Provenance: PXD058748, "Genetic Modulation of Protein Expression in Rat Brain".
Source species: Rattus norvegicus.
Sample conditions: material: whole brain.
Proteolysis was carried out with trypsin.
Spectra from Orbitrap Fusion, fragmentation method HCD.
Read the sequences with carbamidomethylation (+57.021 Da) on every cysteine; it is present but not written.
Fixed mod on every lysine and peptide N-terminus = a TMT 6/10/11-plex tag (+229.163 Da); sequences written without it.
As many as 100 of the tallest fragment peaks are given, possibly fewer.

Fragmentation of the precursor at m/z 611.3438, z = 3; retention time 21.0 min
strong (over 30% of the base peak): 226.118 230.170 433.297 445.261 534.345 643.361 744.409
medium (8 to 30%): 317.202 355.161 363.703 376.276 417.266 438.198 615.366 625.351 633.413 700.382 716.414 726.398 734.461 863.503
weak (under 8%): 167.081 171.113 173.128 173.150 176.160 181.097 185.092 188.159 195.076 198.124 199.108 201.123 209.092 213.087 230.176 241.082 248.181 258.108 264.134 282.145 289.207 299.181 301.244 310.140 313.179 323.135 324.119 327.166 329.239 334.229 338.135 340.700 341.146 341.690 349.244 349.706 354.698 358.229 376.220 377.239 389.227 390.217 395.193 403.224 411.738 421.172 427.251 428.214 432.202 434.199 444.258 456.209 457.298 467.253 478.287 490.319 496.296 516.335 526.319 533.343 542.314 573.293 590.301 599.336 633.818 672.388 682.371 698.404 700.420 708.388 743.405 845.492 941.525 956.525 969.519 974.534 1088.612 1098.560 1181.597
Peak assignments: 171.113 (internal PT-CO); 173.128 (internal TV-CO); 181.097 (internal PT-H2O); 198.124 (internal QP-CO); 199.108 (internal PT); 201.123 (internal TV); 226.118 (internal QP); 230.170 (cleaved tag); 258.108 (internal QE); 289.207 (a1); 317.202 (b1); 327.166 (internal QPT); 355.161 (internal PQE); 376.276 (y1); 417.266 (a2); 427.251 (b2-H2O); 428.214 (internal QPTT); 433.297 (y2); 445.261 (b2); 456.209 (internal TPQE); 516.335 (y3-H2O); 534.345 (y3); 542.314 (b3); 615.366 (a4); 625.351 (b4-H2O); 633.413 (y4); 643.361 (b4); 716.414 (a5); 726.398 (b5-H2O); 734.461 (y5); 744.409 (b5); 845.492 (y6-H2O); 863.503 (y6); 941.525 (a7); 969.519 (b7); 974.534 (y7-NH3); 1088.612 (y8); 1098.560 (b8); 1181.597 (b9-H2O)
Hits:
#1 SQPTTPQETVTGK | 99%
Modified residues: only the fixed ones; Formula: C73[13C]8H136N18[15N]2O27; Theoretical neutral mass: 1831.0093 Da; Intensity explained: 73%; Bonds covered: 11 of 12; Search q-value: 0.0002; Protein: Protein piccolo (Pclo, Q9JKS6)